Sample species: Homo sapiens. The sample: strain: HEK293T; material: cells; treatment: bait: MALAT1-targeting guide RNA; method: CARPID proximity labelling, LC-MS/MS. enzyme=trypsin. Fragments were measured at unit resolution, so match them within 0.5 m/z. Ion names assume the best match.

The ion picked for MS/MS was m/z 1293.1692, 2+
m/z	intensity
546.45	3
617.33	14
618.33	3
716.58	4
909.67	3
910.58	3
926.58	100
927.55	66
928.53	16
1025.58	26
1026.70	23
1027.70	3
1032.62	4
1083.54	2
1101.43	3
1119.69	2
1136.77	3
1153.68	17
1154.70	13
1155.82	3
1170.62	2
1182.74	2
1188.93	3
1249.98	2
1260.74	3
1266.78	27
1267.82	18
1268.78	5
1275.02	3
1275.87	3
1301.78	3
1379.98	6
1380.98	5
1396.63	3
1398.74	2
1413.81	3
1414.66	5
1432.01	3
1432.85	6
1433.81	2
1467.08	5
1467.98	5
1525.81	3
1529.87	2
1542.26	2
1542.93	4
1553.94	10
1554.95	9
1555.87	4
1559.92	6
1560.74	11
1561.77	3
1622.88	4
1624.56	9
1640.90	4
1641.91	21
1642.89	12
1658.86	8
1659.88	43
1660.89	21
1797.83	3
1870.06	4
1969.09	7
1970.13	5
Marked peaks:
617.33	y6
618.33	y6+i
716.58	y7
926.58	y9
927.55	y9+i
1025.58	y10
1032.62	b9
1101.43	b10-H2O
1136.77	y11-NH3
1153.68	y11
1154.70	y11+i
1266.78	y12
1267.82	y12+i
1379.98	y13
1380.98	y13+i
1414.66	b13-H2O
1432.85	b13
1433.81	b13+i
1553.94	y15
1554.95	y15+i
1560.74	b14
1561.77	b14+i
1641.91	b15-H2O
1642.89	b15-H2O+i
1659.88	b15
1660.89	b15+i
1870.06	b17
1969.09	b18
1970.13	b18+i
Best match: TSIEDQ[Deamidated]DELSSLLQVPLVAGTVNR
Probability correct: 0.75
Measured neutral mass: 2584.324 Da